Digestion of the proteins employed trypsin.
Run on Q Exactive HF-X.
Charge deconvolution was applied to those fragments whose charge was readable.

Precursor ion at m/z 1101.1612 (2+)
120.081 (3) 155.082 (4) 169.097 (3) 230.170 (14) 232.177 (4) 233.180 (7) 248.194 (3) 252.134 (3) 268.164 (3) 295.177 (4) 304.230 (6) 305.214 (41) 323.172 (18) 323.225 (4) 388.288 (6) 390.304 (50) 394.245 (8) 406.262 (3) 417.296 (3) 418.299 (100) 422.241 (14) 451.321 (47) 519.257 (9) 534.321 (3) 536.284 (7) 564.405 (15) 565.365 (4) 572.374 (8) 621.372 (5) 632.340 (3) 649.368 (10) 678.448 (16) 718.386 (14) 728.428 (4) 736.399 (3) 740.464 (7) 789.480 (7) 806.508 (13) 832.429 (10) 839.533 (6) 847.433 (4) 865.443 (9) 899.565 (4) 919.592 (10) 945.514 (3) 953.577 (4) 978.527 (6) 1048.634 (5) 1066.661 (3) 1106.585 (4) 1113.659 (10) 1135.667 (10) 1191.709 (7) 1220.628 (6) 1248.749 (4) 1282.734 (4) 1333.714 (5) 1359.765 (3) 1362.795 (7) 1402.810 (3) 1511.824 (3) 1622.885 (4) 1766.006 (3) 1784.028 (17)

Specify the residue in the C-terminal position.
K, that is, lysine.

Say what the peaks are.
155.082: PG internal
169.097: PA internal
252.134: PGP internal
268.164: PAV internal
305.214: cleaved tag
323.172: PGPA internal
390.304: a1
418.299: b1
422.241: PGPAV internal
451.321: y1
536.284: PGPAVN internal
564.405: y2
572.374: b3
678.448: y3
740.464: b5
789.480: y4-17
806.508: y4
839.533: b6
919.592: y5
953.577: b7
1048.634: y6
1066.661: b8
1135.667: y7
1248.749: y8
1282.734: b10
1362.795: y9
1766.006: y14-18
1784.028: y14

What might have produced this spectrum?
(tmtpro)-LPGPAVNLSEIQNIK(tmtpro)
ID confidence: 0.99